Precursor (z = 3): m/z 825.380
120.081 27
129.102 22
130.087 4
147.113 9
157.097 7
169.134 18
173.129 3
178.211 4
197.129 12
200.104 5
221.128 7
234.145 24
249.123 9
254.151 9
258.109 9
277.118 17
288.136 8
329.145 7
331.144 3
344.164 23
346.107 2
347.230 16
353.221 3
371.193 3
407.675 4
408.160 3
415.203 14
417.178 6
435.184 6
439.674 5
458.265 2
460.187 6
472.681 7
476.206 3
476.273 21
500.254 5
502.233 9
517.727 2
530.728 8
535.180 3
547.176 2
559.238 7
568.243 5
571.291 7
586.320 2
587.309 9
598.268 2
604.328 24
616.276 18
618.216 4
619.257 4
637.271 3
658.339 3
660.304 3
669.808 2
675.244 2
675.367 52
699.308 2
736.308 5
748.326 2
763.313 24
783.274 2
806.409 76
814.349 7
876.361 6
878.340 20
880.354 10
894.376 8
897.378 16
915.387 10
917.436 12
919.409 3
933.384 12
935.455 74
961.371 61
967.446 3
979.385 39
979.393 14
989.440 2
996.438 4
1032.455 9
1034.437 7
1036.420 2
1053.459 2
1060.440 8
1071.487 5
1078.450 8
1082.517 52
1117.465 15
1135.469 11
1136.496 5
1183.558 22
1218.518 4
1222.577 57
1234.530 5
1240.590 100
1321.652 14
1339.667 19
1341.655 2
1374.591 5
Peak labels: 147.113 y1; 234.145 y2; 347.230 y3; 476.273 y4; 604.328 y5; 675.367 y6; 806.409 y7; 935.455 y8; 1082.517 y9; 1183.558 y10; 1240.590 y11; 1339.667 y12; 157.097 b2; 254.151 b3; 353.221 b4; 500.254 b5; 571.291 b6; 919.409 b9; 1034.437 b10; 1135.469 b11; 1234.530 b12; 130.087 y1-17; 458.265 y4-18; 586.320 y5-18; 587.309 y5-17; 658.339 y6-17; 917.436 y8-18; 1222.577 y11-18; 1321.652 y12-18; 1117.465 b11-18; 1374.591 b14-18; 129.102 a2; 169.134 VP-28 internal; 197.129 VP internal; 200.104 AQ internal; 221.128 TF-28 internal; 249.123 TF internal; 258.109 QE internal; 277.118 FE internal; 329.145 AQE internal; 331.144 MAQ internal; 344.164 PVM(+15.99) internal; 371.193 QEL internal; 408.160 FEM internal; 415.203 PVM(+15.99)A internal; 460.187 EMAQ internal; 502.233 PVM(+15.99)AS internal; 616.276 PVM(+15.99)ASN internal; 120.081 imm(F)
Potential peptides:
* GVPVM(+15.99)ASNM(+15.99)DTVGTFEMAQELSK, 99%
Formula: C103H168N26O38S3 | Intensity explained: 69% | Backbone bonds with an ion: 19 of 22 | Protein: GMP reductase (LOC113494314, A0A7E5VJD3) | Taxon: Trichoplusia ni

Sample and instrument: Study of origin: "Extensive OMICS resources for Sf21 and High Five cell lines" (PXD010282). Species in the dataset: Spodoptera frugiperda and Trichoplusia ni. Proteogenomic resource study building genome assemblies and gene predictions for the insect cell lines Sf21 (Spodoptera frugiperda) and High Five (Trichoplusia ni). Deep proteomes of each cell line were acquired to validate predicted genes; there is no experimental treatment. Sample details: strain: High Five; material: cells; extract: tryptic peptides, high pH reversed-phase prefractionated; method: MaxQuant Andromeda peak list, HCD FTMS. The peptides come from proteins digested with trypsin. Peaks come from MaxQuant's processed lists, in which most multiply charged fragments are given as 1+.